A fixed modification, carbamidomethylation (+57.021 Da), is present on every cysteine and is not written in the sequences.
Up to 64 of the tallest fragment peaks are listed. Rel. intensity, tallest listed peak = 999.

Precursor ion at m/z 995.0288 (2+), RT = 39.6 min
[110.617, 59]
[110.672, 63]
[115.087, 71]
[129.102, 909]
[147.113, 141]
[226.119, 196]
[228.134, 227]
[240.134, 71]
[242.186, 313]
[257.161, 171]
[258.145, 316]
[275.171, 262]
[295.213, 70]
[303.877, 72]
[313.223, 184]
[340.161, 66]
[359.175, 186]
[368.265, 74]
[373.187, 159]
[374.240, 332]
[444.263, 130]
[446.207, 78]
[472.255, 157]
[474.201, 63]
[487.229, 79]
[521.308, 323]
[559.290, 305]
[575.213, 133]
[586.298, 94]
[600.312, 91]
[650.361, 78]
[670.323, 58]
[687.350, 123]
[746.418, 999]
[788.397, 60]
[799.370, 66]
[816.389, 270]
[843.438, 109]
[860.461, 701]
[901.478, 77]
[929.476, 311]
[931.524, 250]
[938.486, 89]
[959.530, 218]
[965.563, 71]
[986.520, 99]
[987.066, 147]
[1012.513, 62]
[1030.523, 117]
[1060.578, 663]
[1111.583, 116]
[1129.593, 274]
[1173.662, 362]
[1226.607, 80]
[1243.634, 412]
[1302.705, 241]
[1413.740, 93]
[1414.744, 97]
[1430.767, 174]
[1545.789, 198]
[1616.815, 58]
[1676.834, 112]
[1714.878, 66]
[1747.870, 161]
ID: LKAMDQEITVNPQFVQK
Reliability: 99%
PTMs: none
Formula: C88H145N23O27S
Theoretical neutral mass: 1988.0401 Da
Precursor error: +1.5 ppm
Matched intensity: 88%
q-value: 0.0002
Protein match: COP9 signalosome complex subunit 3 (COPS3, Q9UNS2)
Location: 390-406
Fragment annotation:
129.102  y1-18
147.113  y1
226.119  int(PQ)
228.134  int(VQ)
242.186  b2
257.161  y2-18
258.145  y2-17
275.171  y2
295.213  b3-18
313.223  b3
340.161  int(NPQ)
373.187  int(PQF)
374.240  y3
444.263  b4
446.207  int(KAMD)
472.255  int(PQFV)
487.229  int(NPQF)
521.308  y4
559.290  b5
600.312  int(PQFVQ)
670.323  b6-17
687.350  b6
746.418  y6
788.397  a7
799.370  b7-17
816.389  b7
843.438  y7-17
860.461  y7
901.478  a8
929.476  b8
938.486  y16^2+
959.530  y8
986.520  precursor-17^2+
1012.513  b9-18
1030.523  b9
1060.578  y9
1111.583  b10-18
1129.593  b10
1173.662  y10
1226.607  b11-17
1243.634  b11
1302.705  y11
1413.740  y12-17
1414.744  y12-17 isotope
1430.767  y12
1545.789  y13
1676.834  y14
1714.878  b15
1747.870  y15

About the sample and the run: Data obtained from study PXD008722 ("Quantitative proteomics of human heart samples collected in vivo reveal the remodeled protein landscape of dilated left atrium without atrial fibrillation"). Sample: Homo sapiens. Conditions of this sample: material: right atrium biopsy; clinical group: mitral valve regurgitation; fraction: 7. Protease: trypsin. Acquisition: HCD on Q Exactive.